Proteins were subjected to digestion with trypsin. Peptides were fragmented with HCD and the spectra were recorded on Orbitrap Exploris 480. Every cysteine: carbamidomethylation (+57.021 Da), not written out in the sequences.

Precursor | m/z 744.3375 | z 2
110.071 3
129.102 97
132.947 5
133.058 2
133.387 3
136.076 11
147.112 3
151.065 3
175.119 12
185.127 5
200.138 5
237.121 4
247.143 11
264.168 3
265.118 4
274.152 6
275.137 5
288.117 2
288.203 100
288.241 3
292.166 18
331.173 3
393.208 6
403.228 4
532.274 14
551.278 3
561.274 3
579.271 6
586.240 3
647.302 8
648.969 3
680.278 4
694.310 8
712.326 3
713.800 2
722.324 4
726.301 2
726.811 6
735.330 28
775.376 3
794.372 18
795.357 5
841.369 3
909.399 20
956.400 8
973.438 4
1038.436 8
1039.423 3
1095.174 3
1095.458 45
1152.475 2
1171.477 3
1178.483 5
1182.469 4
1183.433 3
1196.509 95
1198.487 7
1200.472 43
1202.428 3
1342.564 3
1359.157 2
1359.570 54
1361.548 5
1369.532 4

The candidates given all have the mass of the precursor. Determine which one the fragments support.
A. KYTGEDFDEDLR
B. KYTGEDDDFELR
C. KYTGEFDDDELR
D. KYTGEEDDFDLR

A (KYTGEDFDEDLR).

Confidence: almost certain, 99%
Identified fragments: 136.076: imm(Y), 175.119: y1, 264.168: a2, 265.118: YT internal, 274.152: b2-H2O, 275.137: b2-NH3, 288.117: TGE internal, 288.203: y2, 292.166: b2, 393.208: b3, 403.228: y3, 532.274: y4, 561.274: b5-H2O, 579.271: b5, 647.302: y5, 680.278: y11 2+, 694.310: b6, 735.330: parent-H2O 2+, 794.372: y6, 841.369: b7, 909.399: y7, 956.400: b8, 1038.436: y8, 1095.458: y9, 1178.483: y10-H2O, 1182.469: b10-H2O, 1183.433: b10-NH3, 1196.509: y10, 1200.472: b10, 1342.564: y11-NH3, 1359.570: y11